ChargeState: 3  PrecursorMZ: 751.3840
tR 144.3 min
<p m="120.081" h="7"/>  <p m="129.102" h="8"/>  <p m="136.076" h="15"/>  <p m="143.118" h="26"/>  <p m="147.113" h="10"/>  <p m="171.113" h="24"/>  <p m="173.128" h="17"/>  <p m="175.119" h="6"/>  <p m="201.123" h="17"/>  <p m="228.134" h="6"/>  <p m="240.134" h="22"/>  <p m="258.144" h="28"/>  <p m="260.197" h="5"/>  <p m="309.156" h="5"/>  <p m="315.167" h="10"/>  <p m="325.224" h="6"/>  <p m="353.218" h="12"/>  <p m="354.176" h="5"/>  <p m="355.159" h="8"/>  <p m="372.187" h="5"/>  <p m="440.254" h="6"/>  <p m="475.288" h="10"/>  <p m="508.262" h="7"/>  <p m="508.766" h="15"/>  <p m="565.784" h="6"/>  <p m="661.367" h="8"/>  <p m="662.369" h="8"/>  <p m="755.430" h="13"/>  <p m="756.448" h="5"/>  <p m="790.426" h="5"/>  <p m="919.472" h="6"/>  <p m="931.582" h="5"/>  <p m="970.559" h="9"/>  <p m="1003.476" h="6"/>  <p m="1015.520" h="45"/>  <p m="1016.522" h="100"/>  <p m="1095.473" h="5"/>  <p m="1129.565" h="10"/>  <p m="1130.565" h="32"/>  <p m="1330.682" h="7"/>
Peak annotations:
136.076: immonium Y
755.430: y7
147.113: y1
129.102: y1-H2O
260.197: y2
Possible identities:
- LYTTSPNVEESYLPSPDVLK, 60%
- anything else, 40%
Measured neutral mass: 2251.130 Da
Probable second peptide in the scan: GISLNPEQWSQLK, 2+, precursor 750.40. Ions: b2 171.113, b3 258.144, y4 475.288, y5 661.367, y8 1015.520, y9 1129.565

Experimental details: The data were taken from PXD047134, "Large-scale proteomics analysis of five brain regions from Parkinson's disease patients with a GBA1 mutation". The biological source of the sample is Homo sapiens. Experimental condition: material: brain tissue; clinical group: idiopathic Parkinson's disease. Digestion enzyme: trypsin. Instrument: Q Exactive HF; fragmentation: HCD.